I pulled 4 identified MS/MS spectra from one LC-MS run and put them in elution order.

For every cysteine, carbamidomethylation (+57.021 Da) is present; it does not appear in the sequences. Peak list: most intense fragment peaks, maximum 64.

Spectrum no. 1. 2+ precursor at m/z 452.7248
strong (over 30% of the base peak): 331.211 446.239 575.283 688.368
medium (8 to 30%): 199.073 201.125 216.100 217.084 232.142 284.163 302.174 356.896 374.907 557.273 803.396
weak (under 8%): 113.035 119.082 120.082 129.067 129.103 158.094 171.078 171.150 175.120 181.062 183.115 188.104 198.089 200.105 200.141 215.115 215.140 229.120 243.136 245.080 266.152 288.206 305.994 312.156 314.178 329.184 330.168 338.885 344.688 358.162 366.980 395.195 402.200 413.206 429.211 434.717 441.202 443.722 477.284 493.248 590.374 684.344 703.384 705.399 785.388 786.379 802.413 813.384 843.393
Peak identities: 175.12 (y1 +R), 232.14 (y2 +G), 331.21 (y3 +V), 446.24 (y4 +D), 575.28 (y5 +E), 688.37 (y6 +L), 344.69 (y6(2+)), 803.40 (y7 +N[Deamidated]), 402.20 (y7(2+)), 217.08 (b2 +TN[Deamidated]), 330.17 (b3 +L), 158.09 (y1-17), 215.12 (y2-17), 429.21 (y4-17), 557.27 (y5-18), 785.39 (y7-18), 199.07 (b2-18), 312.16 (b3-18), 441.20 (b4-18), 302.17 (a3), 443.72 (precursor-18(2+)), 201.13 (internal N[Deamidated]L-28), 215.14 (internal LE-28), 229.12 (internal N[Deamidated]L), 243.14 (internal LE), 245.08 (internal ED), 358.16 (internal N[Deamidated]LE)
Interpretation: TN[Deamidated]LEDVGR, probability 0.99
Mods: deamidation on N2
Matched intensity: 72%
Bond coverage: 7 of 7

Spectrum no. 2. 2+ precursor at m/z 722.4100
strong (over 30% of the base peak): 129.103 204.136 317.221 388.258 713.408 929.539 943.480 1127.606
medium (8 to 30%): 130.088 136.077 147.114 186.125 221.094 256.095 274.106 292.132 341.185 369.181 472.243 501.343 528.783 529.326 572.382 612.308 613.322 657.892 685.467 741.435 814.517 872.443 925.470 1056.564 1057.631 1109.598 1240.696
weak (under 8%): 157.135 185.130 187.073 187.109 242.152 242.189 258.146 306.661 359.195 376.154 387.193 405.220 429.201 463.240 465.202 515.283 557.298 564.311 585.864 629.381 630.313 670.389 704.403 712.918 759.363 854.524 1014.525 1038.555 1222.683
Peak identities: 147.11 (y1 +K), 204.14 (y2 +G), 317.22 (y3 +I), 388.26 (y4 +A), 501.34 (y5 +L), 572.38 (y6 +A), 685.47 (y7 +L), 814.52 (y8 +Q[Deamidated]), 929.54 (y9 +D), 1057.63 (y10 +K), 529.33 (y10(2+)), 585.86 (y11(2+) +L), 629.38 (y12(2+) +S), 657.89 (y13(2+) +G), 187.07 (b2 +EG), 274.11 (b3 +S), 387.19 (b4 +L), 515.28 (b5 +K), 630.31 (b6 +D), 759.36 (b7 +Q[Deamidated]), 872.44 (b8 +L), 943.48 (b9 +A), 472.24 (b9(2+)), 1056.56 (b10 +L), 528.78 (b10(2+)), 1127.61 (b11 +A), 564.31 (b11(2+)), 1240.70 (b12 +I), 129.10 (y1-18), 130.09 (y1-17), 186.13 (y2-18), 187.11 (y2-17), 256.10 (b3-18), 369.18 (b4-18), 612.31 (b6-18), 925.47 (b9-18), 463.24 (b9-18(2+)), 1038.56 (b10-18), 1109.60 (b11-18), 1222.68 (b12-18), 359.20 (a4), 713.41 (precursor-18(2+)), 157.14 (internal LA-28), 185.13 (internal LA), 242.15 (internal AIG), 242.19 (internal LK), 258.15 (internal GSL), 429.20 (internal DQ[Deamidated]LA)
Interpretation: EGSLKDQ[Deamidated]LALAIGK, probability 0.99
Mods: deamidation on Q7
Matched intensity: 85%
Bond coverage: 13 of 13

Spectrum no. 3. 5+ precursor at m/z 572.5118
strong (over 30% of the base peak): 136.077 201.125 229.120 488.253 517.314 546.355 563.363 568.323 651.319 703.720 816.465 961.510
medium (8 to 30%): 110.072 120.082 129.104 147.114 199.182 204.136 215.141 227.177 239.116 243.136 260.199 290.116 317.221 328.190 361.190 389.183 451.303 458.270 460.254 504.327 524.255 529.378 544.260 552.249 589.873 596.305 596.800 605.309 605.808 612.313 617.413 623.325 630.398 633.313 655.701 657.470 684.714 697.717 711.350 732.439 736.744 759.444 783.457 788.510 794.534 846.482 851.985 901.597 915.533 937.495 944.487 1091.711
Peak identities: 147.11 (y1 +K), 204.14 (y2 +G), 317.22 (y3 +L), 529.38 (y5 +LV), 657.47 (y6 +K), 794.53 (y7 +H), 1091.71 (y10 +PSL), 546.36 (y10(2+)), 589.87 (y11(2+) +S), 783.46 (y15(2+)), 851.99 (y16(2+) +H), 568.32 (y16(3+)), 655.70 (y18(3+) +YV), 684.71 (y19(3+) +S), 703.72 (y20(3+) +G), 736.74 (y21(3+) +V), 488.25 (b5), 651.32 (b6 +Y), 711.35 (b14(2+)), 129.10 (y1-18), 633.31 (b6-18), 623.33 (a6), 201.13 (internal SL), 389.18 (internal PSGF), 552.25 (internal PSGFY), 110.07 (H immonium), 120.08 (F immonium), 136.08 (Y immonium)
Interpretation: VPSGFYVGSYVHGAMQSPSLHKLVLGK, probability 0.99
Mods: none
Matched intensity: 51%
Bond coverage: 16 of 26

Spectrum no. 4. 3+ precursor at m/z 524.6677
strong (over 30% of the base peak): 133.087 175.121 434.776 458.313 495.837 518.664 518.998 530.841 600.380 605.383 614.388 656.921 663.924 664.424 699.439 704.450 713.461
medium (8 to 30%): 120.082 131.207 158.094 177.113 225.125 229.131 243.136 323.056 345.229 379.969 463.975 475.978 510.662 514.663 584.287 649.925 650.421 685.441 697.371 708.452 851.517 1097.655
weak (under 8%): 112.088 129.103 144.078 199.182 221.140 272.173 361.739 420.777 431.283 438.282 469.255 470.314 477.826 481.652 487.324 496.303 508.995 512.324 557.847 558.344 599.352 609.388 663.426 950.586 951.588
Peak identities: 175.12 (y1 +R), 345.23 (y3 +VA), 458.31 (y4 +L), 605.38 (y5 +F), 704.45 (y6 +V), 487.32 (y8(2+) +LR), 530.84 (y9(2+) +S), 481.65 (y12(3+) +LLR), 243.14 (b2 +[Acetyl]-SL), 512.32 (b4 +LR), 599.35 (b5 +S), 434.78 (b7(2+) +LR), 557.85 (b9(2+) +VF), 614.39 (b10(2+) +L), 663.92 (b11(2+) +V), 699.44 (b12(2+) +A), 158.09 (y1-17), 229.13 (y2-17), 600.38 (y10-17(2+)), 656.92 (y11-17(2+)), 713.46 (y12-17(2+)), 225.13 (b2-18), 851.52 (b7-17), 950.59 (b8-17), 1097.66 (b9-17), 518.66 (precursor-18(3+)), 519.00 (precursor-17(3+)), 470.31 (internal LLRS), 112.09 (R-17 immonium), 120.08 (F immonium), 664.42 (b11(2+)+i), 951.59 (b8-17+i)
Interpretation: [Acetyl]-SLLRSLRVFLVAR, probability 0.99
Mods: acetylation on the N-terminus
Matched intensity: 70%
Bond coverage: 10 of 12

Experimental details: Origin (species): Homo sapiens. The proteins were cleaved with trypsin. The experiment used HCD for fragmentation.